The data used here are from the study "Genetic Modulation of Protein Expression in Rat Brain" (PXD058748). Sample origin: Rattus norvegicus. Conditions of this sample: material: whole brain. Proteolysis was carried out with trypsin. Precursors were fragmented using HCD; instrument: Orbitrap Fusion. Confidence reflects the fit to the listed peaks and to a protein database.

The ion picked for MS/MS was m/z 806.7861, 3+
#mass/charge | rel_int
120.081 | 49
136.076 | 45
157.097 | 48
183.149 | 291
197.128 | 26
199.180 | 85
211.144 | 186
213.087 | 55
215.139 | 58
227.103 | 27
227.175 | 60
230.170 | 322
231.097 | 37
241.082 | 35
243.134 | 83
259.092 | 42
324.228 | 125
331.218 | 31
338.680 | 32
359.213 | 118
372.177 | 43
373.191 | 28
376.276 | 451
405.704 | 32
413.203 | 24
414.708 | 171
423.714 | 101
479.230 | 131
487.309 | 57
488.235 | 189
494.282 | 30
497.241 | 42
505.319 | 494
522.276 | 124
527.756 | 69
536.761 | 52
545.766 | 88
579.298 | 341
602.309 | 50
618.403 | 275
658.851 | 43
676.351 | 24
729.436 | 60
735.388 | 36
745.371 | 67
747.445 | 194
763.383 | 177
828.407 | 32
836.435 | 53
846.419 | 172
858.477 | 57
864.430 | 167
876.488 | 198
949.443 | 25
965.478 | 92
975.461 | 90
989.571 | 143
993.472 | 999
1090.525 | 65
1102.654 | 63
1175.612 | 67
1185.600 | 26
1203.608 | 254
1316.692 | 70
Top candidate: (tmt)-EYGPSTEPLLLLEEIEK(tmt)
Assignment confidence: 0.99
Competing matches: none close
Mods: a TMT 6/10/11-plex tag on the N-terminus and a TMT 6/10/11-plex tag on K17
Formula: C105[13C]8H182N20[15N]2O35
Theoretical neutral mass: 2417.3347 Da
Mass error: +0.7 ppm
Matched intensity: 84%
Backbone bonds with an ion: 16 of 16
Observed mass: 2417.336 Da
Stretches of unproven order: none
Ion assignments: 136.076 imm. Y; 183.149 int PL-CO; 199.180 int LL-CO; 211.144 int PL; 213.087 int TE-H2O; 215.139 int LE-CO; 227.103 int EP; 227.175 int LL; 230.170 intact tag; 231.097 int TE; 241.082 int EE-H2O; 243.134 int LE; 259.092 int EE; 324.228 int PLL; 331.218 a1; 359.213 b1; 372.177 int LEE; 376.276 y1; 487.309 y2-H2O; 494.282 a2; 505.319 y2; 522.276 b2; 579.298 b3; 618.403 y3; 676.351 b4; 729.436 y4-H2O; 735.388 a5; 745.371 b5-H2O; 747.445 y4; 763.383 b5; 836.435 a6; 846.419 b6-H2O; 858.477 y5-H2O; 864.430 b6; 876.488 y5; 965.478 a7; 975.461 b7-H2O; 989.571 y6; 993.472 b7; 1090.525 b8; 1102.654 y7; 1175.612 a9; 1185.600 b9-H2O; 1203.608 b9; 1316.692 b10